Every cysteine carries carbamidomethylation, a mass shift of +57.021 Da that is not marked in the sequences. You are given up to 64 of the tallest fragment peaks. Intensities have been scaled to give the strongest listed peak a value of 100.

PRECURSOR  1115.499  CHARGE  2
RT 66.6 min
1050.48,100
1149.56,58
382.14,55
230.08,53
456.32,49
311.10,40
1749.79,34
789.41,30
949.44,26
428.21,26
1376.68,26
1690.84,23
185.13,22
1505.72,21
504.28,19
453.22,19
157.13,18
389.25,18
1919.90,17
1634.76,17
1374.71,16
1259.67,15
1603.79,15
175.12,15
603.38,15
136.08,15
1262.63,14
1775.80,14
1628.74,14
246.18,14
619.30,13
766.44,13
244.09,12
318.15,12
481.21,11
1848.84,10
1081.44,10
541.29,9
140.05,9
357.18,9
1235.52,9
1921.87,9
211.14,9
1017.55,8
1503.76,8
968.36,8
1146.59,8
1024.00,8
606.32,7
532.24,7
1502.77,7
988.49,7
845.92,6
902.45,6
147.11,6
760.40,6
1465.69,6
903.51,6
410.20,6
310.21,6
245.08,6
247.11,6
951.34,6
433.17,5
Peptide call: YM[+15.9949]AVDEENLVTCGLDDTIR
Estimated confidence: 99%
Next best: none
Elemental formula: C92H148N24O36S2 | Matched intensity: 58% | Bonds covered: 15 of 18 | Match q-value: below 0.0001 | Protein: Actin-interacting protein 1 (LOC116298675, A0A6P8ICY5) | Neutral mass: 2228.983 Da
Labelled peaks:
1050.48,100 <y9>
1149.56,58 <y10>
382.14,55 <b3>
230.08,53 <unknown>
456.32,49 <unknown>
311.10,40 <b2>
1749.79,34 <y15>
789.41,30 <y7>
949.44,26 <y8>
428.21,26 <unknown>
1376.68,26 <y12>
1690.84,23 <unknown>
185.13,22 <unknown>
1505.72,21 <y13>
504.28,19 <y4>
453.22,19 <a4>
157.13,18 <unknown>
389.25,18 <y3>
1919.90,17 <y17>
1634.76,17 <y14>
1374.71,16 <unknown>
1259.67,15 <unknown>
1603.79,15 <unknown>
175.12,15 <y1>
603.38,15 <unknown>
136.08,15 <Y immonium>
1262.63,14 <y11>
1775.80,14 <unknown>
1628.74,14 <unknown>
246.18,14 <unknown>
619.30,13 <y5>
766.44,13 <unknown>
244.09,12 <internal EN>
318.15,12 <b3-64>
481.21,11 <b4>
1848.84,10 <unknown>
1081.44,10 <b9>
541.29,9 <unknown>
140.05,9 <unknown>
357.18,9 <internal ENL>
1235.52,9 <unknown>
1921.87,9 <unknown>
211.14,9 <unknown>
1017.55,8 <unknown>
1503.76,8 <unknown>
968.36,8 <b8>
1146.59,8 <unknown>
1024.00,8 <unknown>
606.32,7 <unknown>
532.24,7 <b5-64>
1502.77,7 <unknown>
988.49,7 <unknown>
845.92,6 <unknown>
902.45,6 <unknown>
147.11,6 <unknown>
760.40,6 <unknown>
1465.69,6 <unknown>
903.51,6 <unknown>
410.20,6 <unknown>
310.21,6 <unknown>
245.08,6 <internal DE>
247.11,6 <b2-64>
951.34,6 <b8-17>
433.17,5 <internal M[+15.9949]AVD>

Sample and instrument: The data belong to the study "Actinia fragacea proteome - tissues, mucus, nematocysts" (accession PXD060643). In terms of species, the sample is from Actinia fragacea. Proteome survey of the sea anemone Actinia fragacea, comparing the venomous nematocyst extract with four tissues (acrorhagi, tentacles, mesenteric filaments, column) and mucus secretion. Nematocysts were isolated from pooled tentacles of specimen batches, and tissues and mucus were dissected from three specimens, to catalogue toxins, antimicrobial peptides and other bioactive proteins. Recorded for this sample: material: nematocysts; extract: SDT buffer protein extract, trypsin digest. Digestion enzyme: trypsin. Acquisition was done on Q Exactive HF.